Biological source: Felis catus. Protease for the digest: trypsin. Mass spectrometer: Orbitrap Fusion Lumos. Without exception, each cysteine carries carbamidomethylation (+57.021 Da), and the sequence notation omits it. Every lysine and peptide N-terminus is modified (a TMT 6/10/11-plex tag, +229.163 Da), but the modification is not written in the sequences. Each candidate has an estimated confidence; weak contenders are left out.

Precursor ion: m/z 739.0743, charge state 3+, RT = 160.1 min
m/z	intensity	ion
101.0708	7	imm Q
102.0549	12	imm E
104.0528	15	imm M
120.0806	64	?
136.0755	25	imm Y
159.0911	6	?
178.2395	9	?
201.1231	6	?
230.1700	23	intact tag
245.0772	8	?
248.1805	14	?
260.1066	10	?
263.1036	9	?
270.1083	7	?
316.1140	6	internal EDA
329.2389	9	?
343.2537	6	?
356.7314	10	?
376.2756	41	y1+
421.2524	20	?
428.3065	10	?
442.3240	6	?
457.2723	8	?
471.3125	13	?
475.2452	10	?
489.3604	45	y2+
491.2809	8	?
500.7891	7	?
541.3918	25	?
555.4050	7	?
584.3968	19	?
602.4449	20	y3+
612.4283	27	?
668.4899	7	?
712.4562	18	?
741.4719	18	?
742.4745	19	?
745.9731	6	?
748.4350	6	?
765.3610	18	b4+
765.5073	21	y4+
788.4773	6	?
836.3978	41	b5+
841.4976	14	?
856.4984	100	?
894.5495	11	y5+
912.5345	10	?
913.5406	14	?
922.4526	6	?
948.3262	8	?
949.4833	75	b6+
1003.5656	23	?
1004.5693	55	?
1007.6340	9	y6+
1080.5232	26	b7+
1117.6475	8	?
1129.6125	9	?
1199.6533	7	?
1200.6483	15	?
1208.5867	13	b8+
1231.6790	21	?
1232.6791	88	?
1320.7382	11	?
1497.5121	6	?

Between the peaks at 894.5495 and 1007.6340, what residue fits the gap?
The residue matching the gap of 113.0845 is leucine or isoleucine (L/I), residue mass 113.0841.

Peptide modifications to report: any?
No, there is none to report.

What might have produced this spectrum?
QYEDALMQLEYILK (prob. 99%)

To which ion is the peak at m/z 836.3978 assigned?
The m/z 836.3978 peak is b5+, meaning the first 5 residues (QYEDA), charge 1+.

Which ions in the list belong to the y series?
y1, y2, y3, y4, y5 and y6.

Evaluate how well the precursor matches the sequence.
theoretical_mz=739.0743; error=-0.1 ppm.